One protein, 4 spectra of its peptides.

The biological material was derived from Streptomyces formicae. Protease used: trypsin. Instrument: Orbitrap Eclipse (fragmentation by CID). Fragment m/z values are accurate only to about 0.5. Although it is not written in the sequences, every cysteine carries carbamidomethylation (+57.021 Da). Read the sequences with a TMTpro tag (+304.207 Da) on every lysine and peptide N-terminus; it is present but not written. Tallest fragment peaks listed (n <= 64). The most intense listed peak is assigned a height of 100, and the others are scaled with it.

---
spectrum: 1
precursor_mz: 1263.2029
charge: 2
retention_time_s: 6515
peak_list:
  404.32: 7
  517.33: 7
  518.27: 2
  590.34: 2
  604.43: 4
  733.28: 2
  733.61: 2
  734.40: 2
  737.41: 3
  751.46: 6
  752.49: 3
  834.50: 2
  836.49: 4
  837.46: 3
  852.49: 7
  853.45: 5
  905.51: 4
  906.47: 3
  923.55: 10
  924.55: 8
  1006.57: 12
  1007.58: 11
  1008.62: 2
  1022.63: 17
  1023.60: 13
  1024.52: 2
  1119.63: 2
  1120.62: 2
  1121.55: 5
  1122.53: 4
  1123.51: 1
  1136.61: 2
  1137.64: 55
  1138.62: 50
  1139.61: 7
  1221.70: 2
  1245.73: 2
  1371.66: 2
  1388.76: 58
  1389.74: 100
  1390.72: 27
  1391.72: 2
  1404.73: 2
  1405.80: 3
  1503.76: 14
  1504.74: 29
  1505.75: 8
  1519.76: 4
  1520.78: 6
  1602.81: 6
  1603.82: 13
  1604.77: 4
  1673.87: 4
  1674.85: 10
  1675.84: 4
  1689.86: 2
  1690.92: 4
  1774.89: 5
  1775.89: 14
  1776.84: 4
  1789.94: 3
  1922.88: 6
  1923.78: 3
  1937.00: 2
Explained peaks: y6 590.34, y7 737.41, y8 836.49, y10 1006.57, y11 1121.55, y14 1388.76, y15 1503.76, y16 1602.81, y17 1673.87, y18 1774.89, b1 404.32, b2 517.33, b3 604.43, b4 751.46, b5 852.49, b6 923.55, b7 1022.63, b8 1137.64, b11 1404.73, b12 1519.76, b14 1689.86, b5-18 834.50, b6-18 905.51, b8-18 1119.63, b2 13C 518.27, b6-18 13C 906.47, b7 13C 1023.60, y11 13C 1122.53, b8 13C 1138.62
Top hit: VISFTAVDPAVDAVVFTVAGSR (almost certain, 99%)

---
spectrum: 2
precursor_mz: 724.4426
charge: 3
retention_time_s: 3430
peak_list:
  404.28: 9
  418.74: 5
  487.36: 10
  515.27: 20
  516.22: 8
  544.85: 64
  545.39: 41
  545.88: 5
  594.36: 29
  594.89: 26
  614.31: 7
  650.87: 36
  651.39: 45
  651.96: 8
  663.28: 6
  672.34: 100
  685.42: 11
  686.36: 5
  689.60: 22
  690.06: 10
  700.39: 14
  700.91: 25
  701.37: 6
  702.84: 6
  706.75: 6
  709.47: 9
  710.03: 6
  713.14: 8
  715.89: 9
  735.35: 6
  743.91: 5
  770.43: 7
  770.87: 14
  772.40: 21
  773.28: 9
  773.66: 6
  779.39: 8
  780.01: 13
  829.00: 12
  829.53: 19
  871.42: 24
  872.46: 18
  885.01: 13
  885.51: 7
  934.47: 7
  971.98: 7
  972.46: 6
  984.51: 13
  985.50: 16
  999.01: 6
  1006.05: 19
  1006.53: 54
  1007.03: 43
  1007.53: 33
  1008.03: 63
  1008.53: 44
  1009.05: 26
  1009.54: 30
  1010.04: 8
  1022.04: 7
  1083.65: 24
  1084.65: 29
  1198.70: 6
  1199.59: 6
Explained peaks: y5 515.27, y6 614.31, y7 685.42, y8 772.40, y9 871.42, y10 984.51, y11 1083.65, y12 1198.70, y14^2+ 885.01, b1 404.28, b2^2+ 418.74, b3^2+ 487.36, b4^2+ 544.85, b5^2+ 594.36, b6^2+ 651.39, b7^2+ 700.91, b8^2+ 743.91, b9^2+ 779.39, b10^2+ 829.00, b14^2+ 999.01, b9-18^2+ 770.43, y5 13C 516.22, y7 13C 686.36, y8 13C 773.28
Top hit: VKHDVIVSAVPATAR (almost certain, 99%)

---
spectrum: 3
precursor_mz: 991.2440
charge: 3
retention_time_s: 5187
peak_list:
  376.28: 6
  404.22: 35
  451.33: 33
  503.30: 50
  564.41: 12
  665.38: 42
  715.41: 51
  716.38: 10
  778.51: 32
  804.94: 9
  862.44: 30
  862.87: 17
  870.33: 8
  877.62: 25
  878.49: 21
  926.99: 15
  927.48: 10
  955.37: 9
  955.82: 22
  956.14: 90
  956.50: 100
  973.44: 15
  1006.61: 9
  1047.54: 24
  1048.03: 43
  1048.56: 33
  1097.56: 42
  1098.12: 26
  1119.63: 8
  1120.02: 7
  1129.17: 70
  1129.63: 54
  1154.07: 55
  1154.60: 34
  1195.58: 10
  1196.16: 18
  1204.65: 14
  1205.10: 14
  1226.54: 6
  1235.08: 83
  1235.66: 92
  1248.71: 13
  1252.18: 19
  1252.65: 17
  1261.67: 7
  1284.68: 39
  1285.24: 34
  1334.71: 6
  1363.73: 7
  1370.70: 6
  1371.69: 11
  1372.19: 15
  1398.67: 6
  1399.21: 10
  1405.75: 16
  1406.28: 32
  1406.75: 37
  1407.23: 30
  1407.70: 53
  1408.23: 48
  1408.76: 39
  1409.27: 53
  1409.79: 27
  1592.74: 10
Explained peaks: y1 451.33, y2 564.41, y3 665.38, y4 778.51, y5 877.62, y6 1006.61, y7 1119.63, y8 1248.71, y9 1363.73, y11^2+ 955.82, y13^2+ 1047.54, y14^2+ 1129.17, y16^2+ 1235.66, y17^2+ 1284.68, b1 404.22, b2 503.30, b4 715.41, b9^2+ 804.94, b10^2+ 862.44, b11^2+ 926.99, b13^2+ 1048.56, b14^2+ 1097.56, b15^2+ 1154.07, b16^2+ 1204.65, b17^2+ 1261.67, y14-18^2+ 1120.02, b16-18^2+ 1195.58, b17-18^2+ 1252.18, a1 376.28, b4 13C 716.38
Top hit: VVPDYPSNKDELEVITLK (almost certain, 99%)

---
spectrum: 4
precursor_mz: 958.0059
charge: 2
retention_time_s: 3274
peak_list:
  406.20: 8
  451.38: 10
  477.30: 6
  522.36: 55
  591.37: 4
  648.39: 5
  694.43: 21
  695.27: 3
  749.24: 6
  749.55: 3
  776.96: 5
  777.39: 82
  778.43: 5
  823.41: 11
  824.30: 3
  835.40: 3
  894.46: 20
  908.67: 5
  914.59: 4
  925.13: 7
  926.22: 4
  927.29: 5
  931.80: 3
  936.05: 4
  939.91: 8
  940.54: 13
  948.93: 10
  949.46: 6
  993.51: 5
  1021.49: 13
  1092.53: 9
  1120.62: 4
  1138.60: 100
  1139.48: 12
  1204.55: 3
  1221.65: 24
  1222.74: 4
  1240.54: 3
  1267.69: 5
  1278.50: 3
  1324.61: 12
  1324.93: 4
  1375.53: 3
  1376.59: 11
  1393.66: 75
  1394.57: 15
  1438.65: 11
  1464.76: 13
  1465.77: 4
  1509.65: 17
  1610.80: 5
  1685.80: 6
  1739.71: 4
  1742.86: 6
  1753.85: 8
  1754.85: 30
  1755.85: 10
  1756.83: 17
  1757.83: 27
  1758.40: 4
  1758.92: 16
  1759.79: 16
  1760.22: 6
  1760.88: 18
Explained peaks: y1 451.38, y2 522.36, y4 694.43, y5 823.41, y6 894.46, y8 1138.60, y9 1267.69, y10 1324.61, y11 1438.65, y12 1509.65, b1 406.20, b2 477.30, b3 591.37, b4 648.39, b5 777.39, b7 1021.49, b8 1092.53, b9 1221.65, b10 1278.50, b11 1393.66, b12 1464.76, y8-18 1120.62, b9-17 1204.55, b11-18 1375.53, b11-17 1376.59, a7 993.51, precursor-18^2+ 948.93, y4 13C 695.27, b5 13C 778.43, y5 13C 824.30, y8 13C 1139.48, b9 13C 1222.74, b11 13C 1394.57, b12 13C 1465.77
Top hit: TANGEPFAEGDAK (almost certain, 99%)

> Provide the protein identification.
DNA topoisomerase (ATP-hydrolyzing) (KY5_5972c, A0A291QGQ2).

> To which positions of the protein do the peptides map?
TANGEPFAEGDAK (532-544), VKHDVIVSAVPATAR (546-560), VVPDYPSNKDELEVITLK (635-652), VISFTAVDPAVDAVVFTVAGSR (708-729).

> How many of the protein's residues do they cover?
That is 68 of 817 residues, so 8%.